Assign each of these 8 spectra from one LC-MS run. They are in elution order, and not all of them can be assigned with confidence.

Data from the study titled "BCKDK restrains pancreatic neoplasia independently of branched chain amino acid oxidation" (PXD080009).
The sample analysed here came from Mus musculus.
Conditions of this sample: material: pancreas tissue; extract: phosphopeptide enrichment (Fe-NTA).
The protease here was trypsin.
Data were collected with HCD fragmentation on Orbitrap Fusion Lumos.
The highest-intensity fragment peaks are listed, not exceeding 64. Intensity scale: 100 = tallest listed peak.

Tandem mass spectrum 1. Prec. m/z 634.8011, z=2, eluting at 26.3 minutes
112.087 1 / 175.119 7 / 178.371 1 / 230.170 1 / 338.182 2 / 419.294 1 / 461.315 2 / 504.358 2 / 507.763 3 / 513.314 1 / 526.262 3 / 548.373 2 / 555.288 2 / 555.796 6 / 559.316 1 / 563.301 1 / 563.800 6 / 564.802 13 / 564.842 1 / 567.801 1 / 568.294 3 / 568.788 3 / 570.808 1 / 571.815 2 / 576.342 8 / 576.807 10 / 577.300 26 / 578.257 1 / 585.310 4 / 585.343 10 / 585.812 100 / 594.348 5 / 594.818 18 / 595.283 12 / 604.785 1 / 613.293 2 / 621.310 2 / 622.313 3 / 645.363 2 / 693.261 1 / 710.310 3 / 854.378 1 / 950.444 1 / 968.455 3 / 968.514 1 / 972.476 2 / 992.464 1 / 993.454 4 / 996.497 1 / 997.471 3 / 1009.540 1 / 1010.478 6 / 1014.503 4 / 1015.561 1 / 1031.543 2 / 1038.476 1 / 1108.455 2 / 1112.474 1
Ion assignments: 175.119 [y1 +R] | 338.182 [y2 +Y] | 526.262 [y4 +TS] | 693.261 [y5 +S[Phospho]] | 461.315 [b1 +[TMTpro]-R] | 576.342 [b2 +D] | 595.283 [y5-H3PO4] | 710.310 [y6-H3PO4] | 559.316 [b2-NH3] | 645.363 [b3-H3PO4] | 996.497 [b6-H3PO4] | 585.812 [p-H3PO4++] | 112.087 [imm. R-NH3]
ID: [TMTpro]-RDS[Phospho]TSYR (probable)
Explained intensity: 46% | Backbone bonds with an ion: 5 of 6

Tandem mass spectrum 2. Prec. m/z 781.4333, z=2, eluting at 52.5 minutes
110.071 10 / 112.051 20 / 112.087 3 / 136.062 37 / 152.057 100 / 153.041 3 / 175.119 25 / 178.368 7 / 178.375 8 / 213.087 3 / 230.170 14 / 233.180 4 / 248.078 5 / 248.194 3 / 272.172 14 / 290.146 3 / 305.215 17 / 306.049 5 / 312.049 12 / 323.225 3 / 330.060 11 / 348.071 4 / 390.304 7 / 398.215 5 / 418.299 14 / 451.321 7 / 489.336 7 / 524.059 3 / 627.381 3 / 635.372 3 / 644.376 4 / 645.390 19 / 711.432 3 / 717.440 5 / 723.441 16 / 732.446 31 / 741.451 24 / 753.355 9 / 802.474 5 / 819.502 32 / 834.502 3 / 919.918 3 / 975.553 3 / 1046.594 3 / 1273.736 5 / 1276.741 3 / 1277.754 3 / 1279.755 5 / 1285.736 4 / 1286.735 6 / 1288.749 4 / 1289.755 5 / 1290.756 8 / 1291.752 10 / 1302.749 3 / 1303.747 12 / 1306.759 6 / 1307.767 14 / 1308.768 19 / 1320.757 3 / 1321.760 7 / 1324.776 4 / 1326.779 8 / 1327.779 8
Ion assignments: 175.119 [y1 +R] | 290.146 [y2 +D] | 819.502 [y4 +PK[TMTpro]] | 418.299 [b1 +[TMTpro]-L] | 489.336 [b2 +A] | 802.474 [y4-NH3] | 975.553 [y6-H3PO4] | 1046.594 [y7-H3PO4] | 645.390 [b4-H3PO4] | 390.304 [a1] | 732.446 [p-H3PO4++] | 112.087 [imm. R-NH3] | 305.215 [intact tag]
ID: [TMTpro]-LASS[Phospho]PK[TMTpro]DR (probable) / [TMTpro]-LAS[Phospho]SPK[TMTpro]DR (unlikely)
Explained intensity: 26% | Backbone bonds with an ion: 5 of 7

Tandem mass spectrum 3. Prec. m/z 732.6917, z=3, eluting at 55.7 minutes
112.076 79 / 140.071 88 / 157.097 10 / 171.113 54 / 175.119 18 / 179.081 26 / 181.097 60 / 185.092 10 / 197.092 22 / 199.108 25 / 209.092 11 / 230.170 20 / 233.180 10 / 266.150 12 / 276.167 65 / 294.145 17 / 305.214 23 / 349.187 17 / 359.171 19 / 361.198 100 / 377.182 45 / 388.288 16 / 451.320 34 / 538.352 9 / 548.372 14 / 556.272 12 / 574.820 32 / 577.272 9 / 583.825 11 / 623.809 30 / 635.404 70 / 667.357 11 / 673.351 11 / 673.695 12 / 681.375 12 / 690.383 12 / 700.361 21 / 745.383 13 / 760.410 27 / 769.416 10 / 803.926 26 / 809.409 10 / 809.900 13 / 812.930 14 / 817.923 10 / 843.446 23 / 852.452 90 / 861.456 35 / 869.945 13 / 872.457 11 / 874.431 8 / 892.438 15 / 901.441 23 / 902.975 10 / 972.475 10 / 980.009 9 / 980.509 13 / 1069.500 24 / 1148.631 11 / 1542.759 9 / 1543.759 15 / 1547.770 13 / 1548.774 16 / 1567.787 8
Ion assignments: 451.320 [y1 +K[TMTpro]] | 538.352 [y2 +S] | 635.404 [y3 +P] | 623.809 [y9++] | 901.441 [y15++] | 140.071 [b1 +[Acetyl]-P] | 197.092 [b2 +G] | 294.145 [b3 +P] | 1148.631 [y9-H3PO4] | 574.820 [y9-H3PO4++] | 681.375 [y11-H3PO4++] | 1542.759 [y12-H2O] | 760.410 [y13-H3PO4++] | 803.926 [y14-H3PO4++] | 852.452 [y15-H3PO4++] | 892.438 [y15-H2O++] | 902.975 [y16-H3PO4++] | 980.009 [y18-H3PO4++] | 179.081 [b2-H2O] | 377.182 [b4-H2O] | 112.076 [a1] | 266.150 [a3] | 157.097 [VG internal] | 171.113 [PT-CO internal] | 181.097 [PT-H2O internal] | 185.092 [PS internal] | 199.108 [PT internal] | 556.272 [PSGTNV internal] | 305.214 [intact tag] | 980.509 [y18-H3PO4++ 13C] | 1543.759 [y12-H2O 13C]
ID: [Acetyl]-PGPTPSGTNVGSSGRS[Phospho]PSK[TMTpro] (likely) / [Acetyl]-PGPTPSGTNVGS[Phospho]SGRSPSK[TMTpro] (unlikely) / [Acetyl]-PGPTPSGTNVGSS[Phospho]GRSPSK[TMTpro] (unlikely)

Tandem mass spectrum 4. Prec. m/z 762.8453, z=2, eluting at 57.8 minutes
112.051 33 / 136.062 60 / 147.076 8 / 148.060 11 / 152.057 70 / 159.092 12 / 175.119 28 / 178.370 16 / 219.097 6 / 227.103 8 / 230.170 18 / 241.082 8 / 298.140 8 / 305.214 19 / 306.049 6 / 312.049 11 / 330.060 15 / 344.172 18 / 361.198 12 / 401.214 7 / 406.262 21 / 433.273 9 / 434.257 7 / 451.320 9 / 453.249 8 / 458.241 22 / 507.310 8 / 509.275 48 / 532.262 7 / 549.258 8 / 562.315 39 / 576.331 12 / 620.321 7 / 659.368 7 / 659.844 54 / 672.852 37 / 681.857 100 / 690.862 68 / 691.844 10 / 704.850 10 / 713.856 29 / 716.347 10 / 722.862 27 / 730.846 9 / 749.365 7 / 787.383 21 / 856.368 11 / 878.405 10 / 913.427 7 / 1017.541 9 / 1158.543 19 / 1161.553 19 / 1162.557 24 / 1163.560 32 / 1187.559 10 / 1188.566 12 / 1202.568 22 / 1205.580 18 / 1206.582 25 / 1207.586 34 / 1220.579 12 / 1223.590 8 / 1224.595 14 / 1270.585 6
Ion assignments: 175.119 [y1 +R] | 361.198 [y2 +W] | 406.262 [b1 +[TMTpro]-T] | 507.310 [b2 +T] | 344.172 [y2-NH3] | 716.347 [y7-CH4SO] | 787.383 [y8-CH4SO] | 576.331 [b3-H3PO4] | 713.856 [p-H3PO4++] | 730.846 [p-CH4SO++] | 159.092 [imm. W] | 305.214 [intact tag]
ID: [TMTpro]-TTS[Phospho]AGTGGM[Oxidation]WR (likely) / [TMTpro]-TTSAGT[Phospho]GGM[Oxidation]WR (unlikely)

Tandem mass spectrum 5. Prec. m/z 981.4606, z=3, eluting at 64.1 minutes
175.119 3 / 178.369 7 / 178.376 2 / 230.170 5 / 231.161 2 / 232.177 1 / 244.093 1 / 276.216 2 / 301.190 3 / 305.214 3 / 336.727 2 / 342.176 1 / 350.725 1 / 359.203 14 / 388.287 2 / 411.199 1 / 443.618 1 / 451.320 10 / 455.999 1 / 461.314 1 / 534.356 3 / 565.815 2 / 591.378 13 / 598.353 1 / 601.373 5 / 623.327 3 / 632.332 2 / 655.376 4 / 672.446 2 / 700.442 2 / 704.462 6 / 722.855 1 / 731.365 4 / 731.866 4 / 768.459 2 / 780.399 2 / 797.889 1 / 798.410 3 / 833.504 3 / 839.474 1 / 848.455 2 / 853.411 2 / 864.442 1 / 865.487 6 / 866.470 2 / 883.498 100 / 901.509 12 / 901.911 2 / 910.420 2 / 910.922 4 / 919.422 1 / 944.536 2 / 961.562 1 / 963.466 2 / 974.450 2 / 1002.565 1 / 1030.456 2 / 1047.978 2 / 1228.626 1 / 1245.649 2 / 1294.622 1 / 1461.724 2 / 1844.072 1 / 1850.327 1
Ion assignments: 451.320 [y1 +K[TMTpro]] | 598.353 [y2 +M[Oxidation]] | 655.376 [y3 +G] | 768.459 [y4 +L] | 461.314 [b1 +[TMTpro]-R] | 231.161 [b1++] | 534.356 [y2-CH4SO] | 591.378 [y3-CH4SO] | 704.462 [y4-CH4SO] | 833.504 [y5-CH4SO] | 961.562 [y6-CH4SO] | 601.373 [b3-H3PO4] | 301.190 [b3-H3PO4++] | 700.442 [b4-H3PO4] | 350.725 [b4-H3PO4++] | 1002.565 [b7-H3PO4] | 565.815 [b8-H3PO4++] | 1245.649 [b9-H3PO4] | 623.327 [b9-H3PO4++] | 1461.724 [b11-H3PO4] | 731.365 [b11-H3PO4++] | 910.420 [b14-H3PO4++] | 974.450 [b15-H3PO4++] | 305.214 [intact tag] | 731.866 [b11-H3PO4++ 13C] | 910.922 [b14-H3PO4++ 13C]
ID: [TMTpro]-RAS[Phospho]VSTNQDTDENDQELGM[Oxidation]K[TMTpro] (confident)
Explained intensity: 31% | Backbone bonds with an ion: 5 of 19

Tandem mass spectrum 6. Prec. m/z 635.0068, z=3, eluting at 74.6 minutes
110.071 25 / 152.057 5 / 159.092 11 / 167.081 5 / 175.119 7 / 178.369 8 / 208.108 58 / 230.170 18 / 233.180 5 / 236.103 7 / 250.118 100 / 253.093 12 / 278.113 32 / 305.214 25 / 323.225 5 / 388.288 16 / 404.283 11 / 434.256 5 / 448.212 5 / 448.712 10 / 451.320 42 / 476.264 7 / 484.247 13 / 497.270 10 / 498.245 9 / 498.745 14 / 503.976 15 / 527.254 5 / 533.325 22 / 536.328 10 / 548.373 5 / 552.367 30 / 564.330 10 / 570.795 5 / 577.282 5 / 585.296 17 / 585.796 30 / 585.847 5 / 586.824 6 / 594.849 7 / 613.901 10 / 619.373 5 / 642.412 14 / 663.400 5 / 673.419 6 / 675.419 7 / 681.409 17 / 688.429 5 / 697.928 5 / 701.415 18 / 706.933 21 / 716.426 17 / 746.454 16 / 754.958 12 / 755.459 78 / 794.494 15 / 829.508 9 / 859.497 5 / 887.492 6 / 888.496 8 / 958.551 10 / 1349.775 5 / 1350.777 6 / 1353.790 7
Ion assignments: 451.320 [y1 +K[TMTpro]] | 552.367 [y2 +T] | 681.409 [y3 +E] | 794.494 [y4 +L] | 613.901 [y5++ +K[TMTpro]] | 642.412 [y6++ +G] | 706.933 [y7++ +E] | 755.459 [y8++ +P] | 503.976 [y8+++] | 536.328 [y9+++ +P] | 887.492 [y10++ +S[Phospho]] | 663.400 [y3-H2O] | 697.928 [y7-H2O++] | 746.454 [y8-H2O++] | 619.373 [EGK[TMTpro] internal] | 716.426 [PEGK[TMTpro] internal] | 829.508 [PEGK[TMTpro]L internal] | 958.551 [PEGK[TMTpro]LE internal] | 305.214 [intact tag]
ID: [Acetyl]-SS[Phospho]PPEGK[TMTpro]LETK[TMTpro] (probable) / [Acetyl]-S[Phospho]SPPEGK[TMTpro]LETK[TMTpro] (unlikely)
Explained intensity: 37% | Backbone bonds with an ion: 10 of 10

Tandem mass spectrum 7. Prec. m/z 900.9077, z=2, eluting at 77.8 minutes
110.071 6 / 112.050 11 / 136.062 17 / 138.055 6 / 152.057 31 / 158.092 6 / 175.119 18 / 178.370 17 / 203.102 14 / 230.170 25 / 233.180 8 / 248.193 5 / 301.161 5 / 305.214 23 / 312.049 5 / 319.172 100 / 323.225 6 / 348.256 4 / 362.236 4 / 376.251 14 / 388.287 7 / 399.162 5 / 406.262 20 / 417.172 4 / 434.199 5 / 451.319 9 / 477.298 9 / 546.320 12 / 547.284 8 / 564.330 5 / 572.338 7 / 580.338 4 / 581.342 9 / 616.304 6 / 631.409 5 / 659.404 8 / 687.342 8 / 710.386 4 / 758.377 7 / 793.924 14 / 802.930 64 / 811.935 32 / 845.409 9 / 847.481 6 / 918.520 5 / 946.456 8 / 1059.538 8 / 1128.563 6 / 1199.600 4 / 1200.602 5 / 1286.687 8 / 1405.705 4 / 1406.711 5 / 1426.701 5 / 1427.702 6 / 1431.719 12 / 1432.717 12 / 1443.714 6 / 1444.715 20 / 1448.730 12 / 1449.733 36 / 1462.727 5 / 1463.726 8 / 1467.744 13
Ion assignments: 175.119 [y1 +R] | 319.172 [y3 +GS] | 434.199 [y4 +D] | 547.284 [y5 +I] | 406.262 [b1 +[TMTpro]-T] | 477.298 [b2 +A] | 158.092 [y1-NH3] | 301.161 [y3-H2O] | 417.172 [y4-NH3] | 687.342 [y7-H3PO4] | 758.377 [y8-H3PO4] | 845.409 [y9-H3PO4] | 946.456 [y10-H3PO4] | 1059.538 [y11-H3PO4] | 546.320 [b3-H3PO4] | 659.404 [b4-H3PO4] | 847.481 [b6-H3PO4] | 918.520 [b7-H3PO4] | 616.304 [a3] | 305.214 [intact tag]
ID: [TMTpro]-TAS[Phospho]LTSAAS[Phospho]IDGSR (confident)
Explained intensity: 35% | Backbone bonds with an ion: 6 of 13

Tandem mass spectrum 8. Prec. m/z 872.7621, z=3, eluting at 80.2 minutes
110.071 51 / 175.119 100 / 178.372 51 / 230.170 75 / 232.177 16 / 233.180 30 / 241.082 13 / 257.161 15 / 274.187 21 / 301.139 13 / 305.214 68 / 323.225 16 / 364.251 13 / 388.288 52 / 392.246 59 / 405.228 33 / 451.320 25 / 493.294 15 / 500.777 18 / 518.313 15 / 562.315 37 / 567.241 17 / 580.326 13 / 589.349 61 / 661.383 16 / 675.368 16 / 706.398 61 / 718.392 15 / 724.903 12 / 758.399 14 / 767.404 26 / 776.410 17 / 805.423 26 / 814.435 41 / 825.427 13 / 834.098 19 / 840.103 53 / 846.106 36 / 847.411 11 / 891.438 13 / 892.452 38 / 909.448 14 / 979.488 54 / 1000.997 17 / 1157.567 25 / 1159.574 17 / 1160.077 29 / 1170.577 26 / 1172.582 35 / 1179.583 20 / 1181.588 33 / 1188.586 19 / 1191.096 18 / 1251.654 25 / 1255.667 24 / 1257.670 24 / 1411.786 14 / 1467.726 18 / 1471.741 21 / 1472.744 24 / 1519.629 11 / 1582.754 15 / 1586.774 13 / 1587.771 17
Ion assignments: 175.119 [y1 +R] | 274.187 [y2 +V] | 405.228 [y3 +M] | 518.313 [y4 +I] | 589.349 [y5 +A] | 718.392 [y6 +E] | 805.423 [y7 +S] | 892.452 [y8 +S] | 979.488 [y9 +S] | 1411.786 [y10 +K[TMTpro]] | 706.398 [y10++] | 814.435 [y12++ +TD] | 392.246 [b1 +[TMTpro]-S] | 493.294 [b2 +T] | 257.161 [y2-NH3] | 562.315 [b3-H3PO4] | 661.383 [b4-H3PO4] | 776.410 [b5-H3PO4] | 891.438 [b6-H3PO4] | 1000.997 [b14-H3PO4++] | 364.251 [a1] | 840.103 [p-H3PO4+++] | 305.214 [intact tag]
ID: [TMTpro]-STS[Phospho]VDDTDK[TMTpro]SSSEAIMVR (probable)
Explained intensity: 45% | Backbone bonds with an ion: 13 of 17